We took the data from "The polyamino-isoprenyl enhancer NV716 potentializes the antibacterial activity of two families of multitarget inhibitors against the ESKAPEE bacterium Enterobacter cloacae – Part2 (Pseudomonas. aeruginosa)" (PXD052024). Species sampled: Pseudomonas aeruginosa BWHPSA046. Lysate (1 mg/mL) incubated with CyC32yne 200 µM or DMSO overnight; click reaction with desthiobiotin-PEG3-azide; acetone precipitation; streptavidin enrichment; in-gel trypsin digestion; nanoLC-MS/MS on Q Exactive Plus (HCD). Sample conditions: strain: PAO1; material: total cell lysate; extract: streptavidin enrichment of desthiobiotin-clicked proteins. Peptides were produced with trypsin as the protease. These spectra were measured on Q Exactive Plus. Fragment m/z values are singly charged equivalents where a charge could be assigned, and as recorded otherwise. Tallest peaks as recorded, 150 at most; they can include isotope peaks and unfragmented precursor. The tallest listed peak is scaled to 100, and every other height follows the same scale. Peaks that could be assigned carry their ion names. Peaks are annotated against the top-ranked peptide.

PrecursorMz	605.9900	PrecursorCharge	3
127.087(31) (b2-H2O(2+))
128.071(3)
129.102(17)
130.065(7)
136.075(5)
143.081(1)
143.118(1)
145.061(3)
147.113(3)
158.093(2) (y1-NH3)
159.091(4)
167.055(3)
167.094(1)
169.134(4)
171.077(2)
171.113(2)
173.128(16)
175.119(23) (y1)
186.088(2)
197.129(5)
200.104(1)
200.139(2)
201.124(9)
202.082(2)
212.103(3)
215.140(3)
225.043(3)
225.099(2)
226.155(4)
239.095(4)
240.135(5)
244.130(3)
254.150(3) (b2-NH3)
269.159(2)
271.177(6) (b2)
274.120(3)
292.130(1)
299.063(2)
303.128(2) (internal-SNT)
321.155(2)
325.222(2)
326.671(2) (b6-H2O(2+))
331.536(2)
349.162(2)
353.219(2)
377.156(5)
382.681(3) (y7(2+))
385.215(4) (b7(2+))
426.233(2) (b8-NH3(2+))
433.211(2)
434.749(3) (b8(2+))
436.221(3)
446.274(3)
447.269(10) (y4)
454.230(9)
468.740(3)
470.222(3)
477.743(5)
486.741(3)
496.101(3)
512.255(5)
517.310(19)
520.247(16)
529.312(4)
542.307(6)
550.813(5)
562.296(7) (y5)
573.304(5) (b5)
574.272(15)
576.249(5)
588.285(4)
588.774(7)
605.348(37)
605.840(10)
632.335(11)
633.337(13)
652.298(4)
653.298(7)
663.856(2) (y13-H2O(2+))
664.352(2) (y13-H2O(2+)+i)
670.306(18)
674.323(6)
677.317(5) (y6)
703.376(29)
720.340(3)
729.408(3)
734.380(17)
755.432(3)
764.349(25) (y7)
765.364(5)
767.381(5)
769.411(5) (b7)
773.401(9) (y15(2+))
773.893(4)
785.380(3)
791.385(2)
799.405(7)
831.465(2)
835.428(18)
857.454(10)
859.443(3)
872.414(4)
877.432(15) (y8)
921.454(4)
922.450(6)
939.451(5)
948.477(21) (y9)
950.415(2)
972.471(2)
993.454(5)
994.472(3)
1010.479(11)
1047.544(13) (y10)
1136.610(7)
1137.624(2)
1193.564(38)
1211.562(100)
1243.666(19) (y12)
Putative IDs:
- VK[Carbamyl]SNTPVVAISDDGSKR	65%
- [Carbamyl]-VKSNTPVVAISDDGSKR	25%
The peaks do not settle the modification site.